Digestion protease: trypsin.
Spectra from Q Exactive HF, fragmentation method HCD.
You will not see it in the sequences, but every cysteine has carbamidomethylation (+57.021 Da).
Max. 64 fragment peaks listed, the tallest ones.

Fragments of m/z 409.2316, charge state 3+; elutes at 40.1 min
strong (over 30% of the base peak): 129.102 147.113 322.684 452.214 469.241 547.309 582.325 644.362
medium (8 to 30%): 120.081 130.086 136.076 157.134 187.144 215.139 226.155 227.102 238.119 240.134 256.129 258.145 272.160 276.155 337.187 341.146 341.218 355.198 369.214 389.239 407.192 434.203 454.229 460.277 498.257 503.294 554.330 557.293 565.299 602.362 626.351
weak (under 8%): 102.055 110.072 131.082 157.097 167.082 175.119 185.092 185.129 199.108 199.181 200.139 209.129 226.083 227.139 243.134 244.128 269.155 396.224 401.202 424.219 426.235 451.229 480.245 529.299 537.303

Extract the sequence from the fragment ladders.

The uncharged mass of the precursor at m/z 409.2316 (3+) is 1224.673 Da.

y series, read from the C-terminus, starting from water plus a proton (19.018):
y1 147.113: +128.095 = K
y2 276.155: +129.042 = E
y3 389.239: +113.084 = L/I
y4 460.277: +71.038 = A
y5 547.309: +87.032 = S
y6 644.362: +97.053 = P
What is left from the last y ion to MH+: 581.32 = an open gap

b ladder, starting at 1.007 for a proton, read from the N-terminus:
b2 226.155: +225.148 = a gap (could be K + P, in either order)
b3 355.198: +129.043 = E
b4 469.241: +114.043 = N
b5 582.325: +113.084 = L/I

Putting the steps together: {225.148}ENLPSALEK. This is not a full sequence. Any L could be I.

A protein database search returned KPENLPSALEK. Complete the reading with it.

KP weighs 225.148, for the gap of 225.148.
Peptide mass: 1224.671 Da (calculated).

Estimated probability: 99%
Annotated peaks: 147.113 is y1; 276.155 is y2; 389.239 is y3; 460.277 is y4; 547.309 is y5; 644.362 is y6; 322.684 is y6²⁺; 226.155 is b2; 355.198 is b3; 469.241 is b4; 582.325 is b5; 129.102 is y1-H2O; 130.086 is y1-NH3; 258.145 is y2-H2O; 529.299 is y5-H2O; 626.351 is y6-H2O; 209.129 is b2-NH3; 337.187 is b3-H2O; 451.229 is b4-H2O; 452.214 is b4-NH3; 565.299 is b5-NH3; 554.330 is a5; 157.097 is internal PS-CO; 157.134 is internal AL-CO; 167.082 is internal PS-H2O; 185.092 is internal PS; 185.129 is internal AL; 199.108 is internal PE-CO; 215.139 is internal LE-CO; 227.102 is internal PE; 238.119 is internal PSA-H2O; 243.134 is internal LE; 256.129 is internal PSA; 272.160 is internal SAL; 341.146 is internal PEN; 369.214 is internal LPSA; 401.202 is internal SALE; 454.229 is internal PENL; 498.257 is internal PSALE; 102.055 is imm(E)